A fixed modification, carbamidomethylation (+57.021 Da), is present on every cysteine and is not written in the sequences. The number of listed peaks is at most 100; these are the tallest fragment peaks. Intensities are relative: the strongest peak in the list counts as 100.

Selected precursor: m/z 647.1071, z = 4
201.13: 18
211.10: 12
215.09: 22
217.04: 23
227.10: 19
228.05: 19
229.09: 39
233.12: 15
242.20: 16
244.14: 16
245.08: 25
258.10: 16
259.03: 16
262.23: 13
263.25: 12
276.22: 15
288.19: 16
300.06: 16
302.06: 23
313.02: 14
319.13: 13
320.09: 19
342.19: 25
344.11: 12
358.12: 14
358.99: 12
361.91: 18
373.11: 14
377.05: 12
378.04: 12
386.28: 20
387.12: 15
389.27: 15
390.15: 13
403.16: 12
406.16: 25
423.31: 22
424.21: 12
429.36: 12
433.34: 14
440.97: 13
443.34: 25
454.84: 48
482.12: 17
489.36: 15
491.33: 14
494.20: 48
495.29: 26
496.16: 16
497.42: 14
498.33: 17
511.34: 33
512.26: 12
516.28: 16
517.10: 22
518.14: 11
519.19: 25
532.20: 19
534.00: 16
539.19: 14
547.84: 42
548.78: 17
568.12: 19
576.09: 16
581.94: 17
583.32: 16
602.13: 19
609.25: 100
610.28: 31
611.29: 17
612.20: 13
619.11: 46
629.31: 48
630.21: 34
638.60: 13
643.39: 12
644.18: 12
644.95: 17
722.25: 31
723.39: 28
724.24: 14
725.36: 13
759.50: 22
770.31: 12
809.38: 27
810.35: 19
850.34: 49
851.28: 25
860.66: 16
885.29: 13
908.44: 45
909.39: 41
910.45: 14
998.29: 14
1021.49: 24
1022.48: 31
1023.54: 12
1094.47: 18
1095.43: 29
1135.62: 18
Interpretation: ALLREPEVLLLDEPFGALDAFTR, probability 99%
PTMs: none; Calculated monoisotopic mass: 2584.3901 Da; Precursor mass error: +3.6 ppm; Bonds covered: 11 of 22; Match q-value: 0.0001; From protein: Aliphatic sulfonates import ATP-binding protein SsuB (ssuB, P97027); Position in protein: 144-166; Measured neutral mass: 2584.399 Da; Stretches of unproven order: A1-E5, P6-E7, L10-E13, P14-F15, G16-A17, T22-R23
Peak labels:
- 609.25: y5+
- 850.34: y8+
- 454.84: b8++
- 494.20: y4+
- 908.44: b8+
- 547.84: y10++
- 511.34: b9++
- 722.25: y6+
- 610.28: y5+ iso1
- 809.38: b7+
- 406.16: y3-NH3+
- 851.28: y8+ iso1
- 1021.49: b9+
- 423.31: y3+
- 1094.47: y10+
- 258.10: y2-H2O+
- 583.32: b5+
- 276.22: y2+

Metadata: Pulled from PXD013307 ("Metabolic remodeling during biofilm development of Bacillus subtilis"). The sample comes from Bacillus subtilis subsp. subtilis NCIB 3610 = ATCC 6051 = DSM 10. Sample conditions: strain: NCIB 3610; material: pellicle biofilm cells; time: 28 h. The digest was prepared with trypsin. Note that fragmentation was by HCD. The fragment scans are low resolution (about ±0.5 m/z).